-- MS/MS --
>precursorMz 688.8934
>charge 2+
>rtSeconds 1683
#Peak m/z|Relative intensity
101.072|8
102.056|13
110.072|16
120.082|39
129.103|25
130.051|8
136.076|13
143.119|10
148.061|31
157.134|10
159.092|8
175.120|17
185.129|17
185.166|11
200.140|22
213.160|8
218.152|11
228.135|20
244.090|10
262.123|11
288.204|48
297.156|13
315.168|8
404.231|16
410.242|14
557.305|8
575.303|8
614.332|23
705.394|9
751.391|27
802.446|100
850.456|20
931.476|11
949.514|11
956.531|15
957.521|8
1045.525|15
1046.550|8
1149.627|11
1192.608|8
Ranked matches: {"NLSLVVHGPGDLR": 0.99}
Mods: none
Elemental formula: C60H101N19O18
Precursor error: +10.9 ppm
Bonds covered: 9 of 12
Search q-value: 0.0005
Organism: Homo sapiens
Precursor neutral mass: 1375.772 Da
Specificity: one end was not made by the enzyme
Order taken from the database: N1-L2, P9-D11
Fragment ions: imm(H) 110.072 | y1 175.120 | int LV-CO 185.166 | a2 200.140 | int LV 213.160 | b2 228.135 | y2 288.204 | b3-H2O 297.156 | b3 315.168 | b4-H2O 410.242 | y5 557.305 | y6 614.332 | y7 751.391 | y8 850.456 | y9 949.514 | b10-H2O 956.531 | b10-NH3 957.521 | y11 1149.627

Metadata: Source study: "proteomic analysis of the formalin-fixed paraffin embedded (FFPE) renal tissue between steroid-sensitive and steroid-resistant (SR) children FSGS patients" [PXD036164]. Organism(s): Homo sapiens. The sample: material: kidney biopsy, formalin-fixed paraffin-embedded; clinical group: focal segmental glomerulosclerosis (children). The peptides come from proteins digested with trypsin. Instrument = Q Exactive HF; fragmentation = HCD.